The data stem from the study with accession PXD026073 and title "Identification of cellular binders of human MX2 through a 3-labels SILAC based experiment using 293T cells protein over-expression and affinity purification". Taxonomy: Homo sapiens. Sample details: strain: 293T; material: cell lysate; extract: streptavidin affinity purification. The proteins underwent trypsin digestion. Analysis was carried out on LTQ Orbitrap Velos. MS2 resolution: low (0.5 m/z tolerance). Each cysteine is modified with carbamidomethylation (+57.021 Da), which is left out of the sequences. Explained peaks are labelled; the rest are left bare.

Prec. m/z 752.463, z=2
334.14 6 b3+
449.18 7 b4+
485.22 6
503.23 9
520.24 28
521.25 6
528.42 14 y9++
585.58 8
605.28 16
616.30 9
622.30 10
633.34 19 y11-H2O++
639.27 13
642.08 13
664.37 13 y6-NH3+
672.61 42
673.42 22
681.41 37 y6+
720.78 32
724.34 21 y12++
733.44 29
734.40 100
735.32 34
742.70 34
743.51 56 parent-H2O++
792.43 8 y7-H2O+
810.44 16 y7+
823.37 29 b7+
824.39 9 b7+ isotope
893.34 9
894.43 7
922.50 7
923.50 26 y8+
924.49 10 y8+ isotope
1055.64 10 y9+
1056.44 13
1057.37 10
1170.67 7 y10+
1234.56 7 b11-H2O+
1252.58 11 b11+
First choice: GYLDK[Label:2H(4)]LEPSK[Label:2H(4)]ITK[Label:2H(4)], 0.99
Elemental formula: C68H102[2H]12N16O21
Calculated mass: 1502.9098 Da
Share of listed intensity explained: 40%
Cleavages seen: 7 of 12
Protein's organism: Homo sapiens
Precursor neutral mass: 1502.911 Da
Stretches of unproven order: Y2-L3, P8-I11, T12-K13